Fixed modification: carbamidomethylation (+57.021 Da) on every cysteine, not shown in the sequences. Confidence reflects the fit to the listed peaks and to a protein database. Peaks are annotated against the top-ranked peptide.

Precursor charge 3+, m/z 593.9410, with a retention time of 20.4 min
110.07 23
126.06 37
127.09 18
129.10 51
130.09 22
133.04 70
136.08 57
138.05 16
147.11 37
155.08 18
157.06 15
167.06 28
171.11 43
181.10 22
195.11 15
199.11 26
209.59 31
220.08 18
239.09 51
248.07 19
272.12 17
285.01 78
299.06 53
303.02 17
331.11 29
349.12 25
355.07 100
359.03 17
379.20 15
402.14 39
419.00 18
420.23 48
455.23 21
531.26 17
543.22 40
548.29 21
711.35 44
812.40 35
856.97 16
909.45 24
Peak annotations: 147.11 -> y1 +K | 420.23 -> y3 +CL | 548.29 -> y4 +Q | 711.35 -> y5 +Y | 812.40 -> y6 +T | 909.45 -> y7 +P | 455.23 -> y7 2+ | 248.07 -> b2 +CS | 349.12 -> b3 +T | 543.22 -> b5 +PP | 129.10 -> y1-H2O | 130.09 -> y1-NH3 | 531.26 -> y4-NH3 | 331.11 -> b3-H2O | 133.04 -> a1 | 220.08 -> a2 | 127.09 -> GP-CO internal | 155.08 -> GP internal | 171.11 -> TP-CO internal | 181.10 -> TP-H2O internal | 195.11 -> PP internal | 199.11 -> TP internal | 379.20 -> PPPS internal | 136.08 -> immonium Y
Top hit: CSTPPPSSGPTYQCLK
Posterior probability: 99%
Mass error: +2.5 ppm; Source protein: Plasminogen (PLG, A0A9L0SQ87); Residues: 329-344; Organism: Equus caballus; Residues whose order the peaks leave open: C1-S2, P6-G9, C14-L15

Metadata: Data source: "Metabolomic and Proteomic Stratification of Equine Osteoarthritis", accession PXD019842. The origin of the sample is Equus caballus. Sample details: material: synovial fluid; extract: ProteoMiner depleted. For digestion, trypsin was used. Spectra were acquired on Q Exactive.